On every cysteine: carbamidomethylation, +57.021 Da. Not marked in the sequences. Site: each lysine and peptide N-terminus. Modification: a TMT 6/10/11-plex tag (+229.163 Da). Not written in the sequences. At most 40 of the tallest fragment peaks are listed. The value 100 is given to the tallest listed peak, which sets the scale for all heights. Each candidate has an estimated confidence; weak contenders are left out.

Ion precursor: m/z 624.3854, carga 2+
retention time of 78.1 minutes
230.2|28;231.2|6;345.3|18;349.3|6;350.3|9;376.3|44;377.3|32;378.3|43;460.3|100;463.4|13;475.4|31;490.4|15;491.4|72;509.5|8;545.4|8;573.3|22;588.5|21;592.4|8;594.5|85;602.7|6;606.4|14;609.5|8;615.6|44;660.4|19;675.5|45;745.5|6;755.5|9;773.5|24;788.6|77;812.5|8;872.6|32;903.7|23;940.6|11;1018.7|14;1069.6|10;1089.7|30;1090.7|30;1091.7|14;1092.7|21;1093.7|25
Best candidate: DDISIVK, 0.99
Molecular formula: C50[13C]8H100N10[15N]2O17
Matched intensity: 50%
Bonds covered: 6 of 6
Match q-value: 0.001
Protein: Translation initiation factor IF-2, mitochondrial (MTIF2, P46199)
Position in protein: 681-687
Protein's organism: Homo sapiens
Stretches of unproven order: none
Peak identities:
345.3,b1
376.3,y1
460.3,b2
475.4,y2
545.4,a3
573.3,b3
588.5,y3
615.6,parent-H2O^2
660.4,b4
675.5,y4
745.5,a5
755.5,b5-H2O
773.5,b5
788.6,y5
872.6,b6
903.7,y6

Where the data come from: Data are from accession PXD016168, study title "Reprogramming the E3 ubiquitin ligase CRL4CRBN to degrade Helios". Species sampled: Homo sapiens. Recorded for this sample: run type: fraction series; strain: Jurkat; material: cells; health: T-cell acute lymphoblastic leukemia cell line; time: 4 hours; tmt channels: vehicle (DMSO) x3, ALV1 1 µM, ALV2 1 µM; fraction: 21. The peptides result from digestion with trypsin. For these measurements the instrument was Orbitrap Fusion Lumos and fragmentation was done by CID. Fragments were measured at unit resolution, so match them within 0.5 m/z.